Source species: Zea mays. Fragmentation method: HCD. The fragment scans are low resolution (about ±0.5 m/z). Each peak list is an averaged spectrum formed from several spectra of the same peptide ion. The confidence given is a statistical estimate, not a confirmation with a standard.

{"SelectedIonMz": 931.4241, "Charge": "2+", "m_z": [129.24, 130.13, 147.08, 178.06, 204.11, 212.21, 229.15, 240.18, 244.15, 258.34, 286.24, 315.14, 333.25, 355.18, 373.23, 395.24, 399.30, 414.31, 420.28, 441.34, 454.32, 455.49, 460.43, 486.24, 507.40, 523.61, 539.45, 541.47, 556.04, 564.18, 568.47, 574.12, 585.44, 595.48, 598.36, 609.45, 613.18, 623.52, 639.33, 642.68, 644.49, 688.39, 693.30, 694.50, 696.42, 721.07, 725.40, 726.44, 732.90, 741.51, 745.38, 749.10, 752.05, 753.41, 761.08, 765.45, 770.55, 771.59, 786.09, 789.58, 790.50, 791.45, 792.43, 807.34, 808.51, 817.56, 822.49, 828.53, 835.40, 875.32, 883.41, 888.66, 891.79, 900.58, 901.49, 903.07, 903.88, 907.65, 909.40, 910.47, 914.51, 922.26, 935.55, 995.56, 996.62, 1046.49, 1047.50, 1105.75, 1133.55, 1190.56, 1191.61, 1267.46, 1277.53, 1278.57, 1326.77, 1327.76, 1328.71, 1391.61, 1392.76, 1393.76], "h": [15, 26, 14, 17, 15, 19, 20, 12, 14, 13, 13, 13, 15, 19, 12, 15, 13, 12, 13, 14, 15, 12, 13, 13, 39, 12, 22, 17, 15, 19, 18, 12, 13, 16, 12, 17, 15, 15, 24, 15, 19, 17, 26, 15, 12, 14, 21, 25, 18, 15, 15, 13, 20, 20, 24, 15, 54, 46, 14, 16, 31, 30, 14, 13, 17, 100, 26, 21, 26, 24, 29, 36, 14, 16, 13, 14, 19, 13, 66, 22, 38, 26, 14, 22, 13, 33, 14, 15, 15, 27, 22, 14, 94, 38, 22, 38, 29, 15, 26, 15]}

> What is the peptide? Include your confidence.
LDLGSVSGSHSEGESSGEK (prob. 0.99)

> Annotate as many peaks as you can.
y1-NH3 (130.13); y1 (147.08); b2 (229.15); y3 (333.25); b4 (399.30); y4 (420.28); b5 (486.24); y5 (507.40); b6 (585.44); y13(2+) (639.33); a7 (644.49); y7 (693.30); y7 13C (694.50); y16(2+) (761.08); y17(2+) (817.56); y8 (822.49); y9 (909.40); y9 13C (910.47); b10-H2O (935.55); y10 (1046.49); y10 13C (1047.50); y11 (1133.55); y12 (1190.56); y12 13C (1191.61); y13 (1277.53); y13 13C (1278.57)

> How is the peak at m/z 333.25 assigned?
m/z 333.25 is due to y3, that is, the last 3 residues (GEK), charge 1+.

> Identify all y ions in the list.
y1, y3, y4, y5, y7, y8, y9, y10, y11, y12, y13, y16 and y17.

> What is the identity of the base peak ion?
m/z 817.56, ion y17(2+), the last 17 residues (LGSVSGSHSEGESSGEK), charge 2+.